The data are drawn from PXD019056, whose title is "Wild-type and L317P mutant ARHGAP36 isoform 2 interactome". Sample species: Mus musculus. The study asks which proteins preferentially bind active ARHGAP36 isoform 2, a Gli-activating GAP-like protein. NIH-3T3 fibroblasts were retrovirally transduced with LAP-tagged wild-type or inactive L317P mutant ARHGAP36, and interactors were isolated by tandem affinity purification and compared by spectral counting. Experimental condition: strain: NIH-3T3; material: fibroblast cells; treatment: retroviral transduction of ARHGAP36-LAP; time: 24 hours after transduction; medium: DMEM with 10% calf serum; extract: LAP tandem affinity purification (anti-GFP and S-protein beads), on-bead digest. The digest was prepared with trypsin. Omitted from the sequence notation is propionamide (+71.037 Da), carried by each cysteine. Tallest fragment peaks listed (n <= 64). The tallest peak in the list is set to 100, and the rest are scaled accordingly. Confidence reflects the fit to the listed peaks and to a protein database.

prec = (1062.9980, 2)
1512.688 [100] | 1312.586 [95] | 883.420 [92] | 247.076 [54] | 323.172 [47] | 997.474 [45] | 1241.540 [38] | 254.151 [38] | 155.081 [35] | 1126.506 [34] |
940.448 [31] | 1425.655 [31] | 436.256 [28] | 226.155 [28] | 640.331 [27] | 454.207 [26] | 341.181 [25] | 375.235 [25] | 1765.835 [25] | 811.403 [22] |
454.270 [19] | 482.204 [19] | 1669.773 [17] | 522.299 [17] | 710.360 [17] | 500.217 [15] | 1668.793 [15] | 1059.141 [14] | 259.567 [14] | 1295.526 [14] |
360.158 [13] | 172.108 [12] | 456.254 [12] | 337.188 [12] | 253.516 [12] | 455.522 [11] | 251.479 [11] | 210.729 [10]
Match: MDLPGVSIADEGETGMFSLR, probability 99%
PTMs: none; Calculated monoisotopic mass: 2123.9867 Da; Precursor mass error: -2.5 ppm; Backbone bonds with an ion: 14 of 19; Taxon: Mus musculus; Measured neutral mass: 2123.981 Da; Order not fixed by the main ion series: M1-D2, G5-V6, G15-M16, S18-R20
Labelled peaks:
| m/z | ion |
|---|---|
| 375.235 | y3 |
| 522.299 | y4 |
| 710.360 | y6 |
| 811.403 | y7 |
| 940.448 | y8 |
| 997.474 | y9 |
| 1126.506 | y10 |
| 1241.540 | y11 |
| 1312.586 | y12 |
| 1425.655 | y13 |
| 1512.688 | y14 |
| 1668.793 | y16 |
| 1765.835 | y17 |
| 883.420 | y17++ |
| 247.076 | b2 |
| 360.158 | b3 |
| 1295.526 | y12-NH3 |
| 155.081 | int PG |
| 254.151 | int PGV |
| 341.181 | int PGVS |